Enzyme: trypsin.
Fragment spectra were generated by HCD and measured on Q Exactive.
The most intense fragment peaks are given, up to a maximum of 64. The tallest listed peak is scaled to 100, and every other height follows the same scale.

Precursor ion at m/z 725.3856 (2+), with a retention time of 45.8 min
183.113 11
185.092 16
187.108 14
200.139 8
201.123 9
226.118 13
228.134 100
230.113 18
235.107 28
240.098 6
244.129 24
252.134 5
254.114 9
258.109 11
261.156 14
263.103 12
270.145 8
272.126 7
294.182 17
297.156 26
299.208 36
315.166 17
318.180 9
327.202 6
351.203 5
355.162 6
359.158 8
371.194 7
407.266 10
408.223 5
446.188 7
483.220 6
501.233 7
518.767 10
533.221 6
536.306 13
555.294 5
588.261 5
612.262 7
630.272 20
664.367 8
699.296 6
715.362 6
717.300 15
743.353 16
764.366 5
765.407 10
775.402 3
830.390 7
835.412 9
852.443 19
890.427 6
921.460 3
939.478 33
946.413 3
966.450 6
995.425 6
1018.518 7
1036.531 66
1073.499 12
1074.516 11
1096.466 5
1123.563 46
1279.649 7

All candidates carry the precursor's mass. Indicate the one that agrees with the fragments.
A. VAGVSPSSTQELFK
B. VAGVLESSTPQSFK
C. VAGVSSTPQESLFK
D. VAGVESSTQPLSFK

Answer: A, VAGVSPSSTQELFK.

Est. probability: 99%
Assignments: internal SP = 185.09 | internal VS = 187.11 | a3 = 200.14 | internal GVS-H2O = 226.12 | b3 = 228.13 | internal TQ = 230.11 | internal QE-H2O = 240.10 | internal GVS = 244.13 | internal SPS-H2O = 254.11 | internal QE = 258.11 | internal SPS = 272.13 | y2 = 294.18 | a4 = 299.21 | internal AGVS = 315.17 | b4 = 327.20 | internal TQE = 359.16 | internal QEL = 371.19 | y3 = 407.27 | internal STQE = 446.19 | internal PSSTQ = 501.23 | y9(2+) = 518.77 | y4 = 536.31 | internal PSSTQE = 630.27 | y5 = 664.37 | y6 = 765.41 | y7-NH3 = 835.41 | y7 = 852.44 | y8-H2O = 921.46 | y8 = 939.48 | y9-H2O = 1018.52 | y9 = 1036.53 | y10 = 1123.56 | y12 = 1279.65